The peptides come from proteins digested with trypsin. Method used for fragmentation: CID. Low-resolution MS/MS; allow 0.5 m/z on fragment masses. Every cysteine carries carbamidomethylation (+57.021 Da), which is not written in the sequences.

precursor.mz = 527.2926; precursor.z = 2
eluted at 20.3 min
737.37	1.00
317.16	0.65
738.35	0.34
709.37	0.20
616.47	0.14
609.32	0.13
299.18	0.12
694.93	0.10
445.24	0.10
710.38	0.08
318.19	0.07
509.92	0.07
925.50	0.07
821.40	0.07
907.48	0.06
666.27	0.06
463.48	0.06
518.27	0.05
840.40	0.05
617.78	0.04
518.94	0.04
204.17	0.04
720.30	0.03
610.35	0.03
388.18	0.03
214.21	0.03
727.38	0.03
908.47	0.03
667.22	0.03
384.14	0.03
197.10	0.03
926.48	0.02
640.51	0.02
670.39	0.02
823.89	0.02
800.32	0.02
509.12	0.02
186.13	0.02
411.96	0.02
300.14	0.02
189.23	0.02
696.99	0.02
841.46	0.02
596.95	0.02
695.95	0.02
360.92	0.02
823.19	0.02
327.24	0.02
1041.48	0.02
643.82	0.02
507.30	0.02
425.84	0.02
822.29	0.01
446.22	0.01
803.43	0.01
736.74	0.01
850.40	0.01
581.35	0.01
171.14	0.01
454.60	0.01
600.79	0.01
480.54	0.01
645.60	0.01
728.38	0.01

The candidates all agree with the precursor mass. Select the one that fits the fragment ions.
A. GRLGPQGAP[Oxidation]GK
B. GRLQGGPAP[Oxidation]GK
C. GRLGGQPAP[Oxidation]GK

Candidate A, GRLGPQGAP[Oxidation]GK. The counts of b and y ions that match are 17 for A, 14 for B and 15 for C.

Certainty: high
Peak assignments: b2-NH3 at 197.10; y2 at 204.17; b2 at 214.21; a3 or y3-H2O at 299.18; y3 at 317.16; b4 at 384.14; y4 at 388.18; y5 at 445.24; y5 iso1 at 446.22; precursor-H2O²⁺ at 518.27; b6 at 609.32; b6 iso1 at 610.35; b7 at 666.27; b7 iso1 at 667.22; y7 at 670.39; a8 or y8-H2O at 709.37; b8-NH3 at 720.30; y8 at 727.38; y8 iso1 at 728.38; b8 at 737.37; b8 iso1 at 738.35; y9 at 840.40; y9 iso1 at 841.46; b9 at 850.40; b10 at 907.48; b10 iso1 at 908.47